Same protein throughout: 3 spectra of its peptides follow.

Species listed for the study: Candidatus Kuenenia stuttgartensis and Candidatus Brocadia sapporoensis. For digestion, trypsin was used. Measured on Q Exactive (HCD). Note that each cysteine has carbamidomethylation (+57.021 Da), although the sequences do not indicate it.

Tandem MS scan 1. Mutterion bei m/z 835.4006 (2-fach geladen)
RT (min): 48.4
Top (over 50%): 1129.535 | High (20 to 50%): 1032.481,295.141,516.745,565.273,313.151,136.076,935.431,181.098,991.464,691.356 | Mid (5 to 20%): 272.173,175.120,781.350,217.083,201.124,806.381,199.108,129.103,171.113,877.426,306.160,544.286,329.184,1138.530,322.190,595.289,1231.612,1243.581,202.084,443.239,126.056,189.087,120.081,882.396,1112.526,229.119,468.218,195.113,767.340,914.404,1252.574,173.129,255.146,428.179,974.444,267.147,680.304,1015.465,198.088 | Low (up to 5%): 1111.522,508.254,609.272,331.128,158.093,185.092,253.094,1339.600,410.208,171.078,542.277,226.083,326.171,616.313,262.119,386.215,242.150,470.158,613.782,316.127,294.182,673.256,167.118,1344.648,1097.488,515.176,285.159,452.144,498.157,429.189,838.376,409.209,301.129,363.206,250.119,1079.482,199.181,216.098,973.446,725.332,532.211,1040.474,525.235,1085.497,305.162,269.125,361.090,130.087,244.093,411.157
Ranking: {"DLPTNPPPASASSEMR": 0.99}
Peak assignments: 175.120 = y1 | 306.160 = y2 | 609.272 = y5 | 680.304 = y6 | 767.340 = y7 | 838.376 = y8 | 935.431 = y9 | 468.218 = y9^2 | 1032.481 = y10 | 516.745 = y10^2 | 1129.535 = y11 | 565.273 = y11^2 | 1243.581 = y12 | 229.119 = b2 | 326.171 = b3 | 158.093 = y1-NH3 | 1015.465 = y10-NH3 | 1111.522 = y11-H2O | 613.782 = y12-NH3^2 | 409.209 = b4-H2O | 201.124 = a2 | 295.141 = int(PTN-H2O) | 313.151 = int(PTN) | 363.206 = int(PPPA) | 410.208 = int(PTNP)

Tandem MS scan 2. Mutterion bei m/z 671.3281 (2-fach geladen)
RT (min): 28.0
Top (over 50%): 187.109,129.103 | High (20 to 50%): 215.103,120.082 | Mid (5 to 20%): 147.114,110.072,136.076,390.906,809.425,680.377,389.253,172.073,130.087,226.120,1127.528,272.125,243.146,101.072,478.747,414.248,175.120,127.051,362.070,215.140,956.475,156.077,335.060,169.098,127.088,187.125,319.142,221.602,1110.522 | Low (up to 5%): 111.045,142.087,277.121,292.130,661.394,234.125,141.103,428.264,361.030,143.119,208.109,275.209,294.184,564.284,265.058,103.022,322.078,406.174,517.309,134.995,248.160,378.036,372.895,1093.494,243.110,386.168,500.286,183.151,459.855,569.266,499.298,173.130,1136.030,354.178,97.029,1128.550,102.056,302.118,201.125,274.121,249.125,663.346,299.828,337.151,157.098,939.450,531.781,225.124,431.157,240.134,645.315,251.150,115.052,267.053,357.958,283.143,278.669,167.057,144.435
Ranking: {"DVGNFEYQNKK": 0.99}
Peak assignments: 147.114 = y1 | 275.209 = y2 | 389.253 = y3 | 517.309 = y4 | 680.377 = y5 | 809.425 = y6 | 956.475 = y7 | 478.747 = y7^2 | 1127.528 = y9 | 564.284 = y9^2 | 215.103 = b2 | 272.125 = b3 | 386.168 = b4 | 129.103 = y1-H2O | 130.087 = y1-NH3 | 499.298 = y4-H2O | 500.286 = y4-NH3 | 663.346 = y5-NH3 | 939.450 = y7-NH3 | 1110.522 = y9-NH3 | 187.109 = a2 | 157.098 = int(VG) | 172.073 = int(GN) | 243.110 = int(QN) | 243.146 = int(NK) | 249.125 = int(FE-CO) | 277.121 = int(FE) | 292.130 = int(YQ) | 319.142 = int(GNF) | 406.174 = int(YQN) | 101.072 = immonium Q | 102.056 = immonium E | 120.082 = immonium F | 136.076 = immonium Y

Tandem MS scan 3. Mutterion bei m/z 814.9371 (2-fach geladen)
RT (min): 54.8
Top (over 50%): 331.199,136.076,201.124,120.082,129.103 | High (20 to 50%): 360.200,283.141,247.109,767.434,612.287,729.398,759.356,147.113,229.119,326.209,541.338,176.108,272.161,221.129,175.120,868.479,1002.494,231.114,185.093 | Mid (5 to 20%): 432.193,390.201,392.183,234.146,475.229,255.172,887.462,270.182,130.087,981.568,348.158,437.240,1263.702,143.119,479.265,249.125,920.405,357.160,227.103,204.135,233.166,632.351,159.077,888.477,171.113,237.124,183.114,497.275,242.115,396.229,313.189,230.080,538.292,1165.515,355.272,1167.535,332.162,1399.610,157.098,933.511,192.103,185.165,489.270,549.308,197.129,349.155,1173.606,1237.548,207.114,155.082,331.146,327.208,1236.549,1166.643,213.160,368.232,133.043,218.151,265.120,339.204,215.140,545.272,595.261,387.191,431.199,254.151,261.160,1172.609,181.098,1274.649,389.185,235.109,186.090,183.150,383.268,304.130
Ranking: {"YTTPGQITPEPIPSK": 0.99}
Peak assignments: 147.113 = y1 | 234.146 = y2 | 331.199 = y3 | 541.338 = y5 | 767.434 = y7 | 868.479 = y8 | 981.568 = y9 | 1166.643 = y11 | 1263.702 = y12 | 632.351 = y12^2 | 265.120 = b2 | 129.103 = y1-H2O | 130.087 = y1-NH3 | 313.189 = y3-H2O | 247.109 = b2-H2O | 348.158 = b3-H2O | 237.124 = a2 | 283.141 = int(PGQ) | 396.229 = int(PGQI) | 437.240 = int(PEPI) | 497.275 = int(PGQIT) | 136.076 = immonium Y

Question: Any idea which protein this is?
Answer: SPOR domain-containing protein (KsCSTR_43070, Q1PX67, Kuenenia stuttgartiensis).

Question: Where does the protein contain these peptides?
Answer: DLPTNPPPASASSEMR (57-72), YTTPGQITPEPIPSK (102-116), DVGNFEYQNKK (297-307).

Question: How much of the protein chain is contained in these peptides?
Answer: 42 of 318 residues covered (13%).